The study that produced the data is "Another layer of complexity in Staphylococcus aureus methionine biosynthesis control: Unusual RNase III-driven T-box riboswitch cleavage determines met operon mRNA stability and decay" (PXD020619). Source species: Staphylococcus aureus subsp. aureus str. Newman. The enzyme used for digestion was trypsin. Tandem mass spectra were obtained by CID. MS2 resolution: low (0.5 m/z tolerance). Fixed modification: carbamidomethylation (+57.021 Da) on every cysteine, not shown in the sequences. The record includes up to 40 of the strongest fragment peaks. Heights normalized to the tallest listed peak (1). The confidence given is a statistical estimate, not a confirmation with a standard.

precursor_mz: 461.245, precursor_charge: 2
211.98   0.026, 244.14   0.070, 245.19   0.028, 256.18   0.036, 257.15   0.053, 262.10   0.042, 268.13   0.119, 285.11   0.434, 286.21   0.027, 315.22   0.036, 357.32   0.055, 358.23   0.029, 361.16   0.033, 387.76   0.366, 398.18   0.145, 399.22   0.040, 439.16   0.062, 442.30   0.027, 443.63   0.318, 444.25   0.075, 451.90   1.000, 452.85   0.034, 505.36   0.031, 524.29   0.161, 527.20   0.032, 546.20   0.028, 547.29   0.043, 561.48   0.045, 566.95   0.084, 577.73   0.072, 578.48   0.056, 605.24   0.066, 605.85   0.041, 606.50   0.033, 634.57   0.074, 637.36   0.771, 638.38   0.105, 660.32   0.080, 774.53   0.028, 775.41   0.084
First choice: FHLYVDK (prob. 99%)
Mods: none | Calculated monoisotopic mass: 920.4756 Da | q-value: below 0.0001 | Protein match: DUF4393 domain-containing protein (NWMN_0274, A0A0H3KFS4) | Protein positions: 35-41
What each peak is:
211.98   0.026 ?, 244.14   0.070 y2-H2O, 245.19   0.028 ?, 256.18   0.036 ?, 257.15   0.053 a2, 262.10   0.042 y2, 268.13   0.119 b2-NH3, 285.11   0.434 b2, 286.21   0.027 ?, 315.22   0.036 ?, 357.32   0.055 ?, 358.23   0.029 ?, 361.16   0.033 y3, 387.76   0.366 y6 2+, 398.18   0.145 b3, 399.22   0.040 b3 isotope, 439.16   0.062 ?, 442.30   0.027 ?, 443.63   0.318 ?, 444.25   0.075 ?, 451.90   1.000 parent-H2O 2+, 452.85   0.034 ?, 505.36   0.031 ?, 524.29   0.161 y4, 527.20   0.032 ?, 546.20   0.028 ?, 547.29   0.043 ?, 561.48   0.045 ?, 566.95   0.084 ?, 577.73   0.072 ?, 578.48   0.056 ?, 605.24   0.066 ?, 605.85   0.041 ?, 606.50   0.033 ?, 634.57   0.074 ?, 637.36   0.771 y5, 638.38   0.105 y5 isotope, 660.32   0.080 b5, 774.53   0.028 y6, 775.41   0.084 b6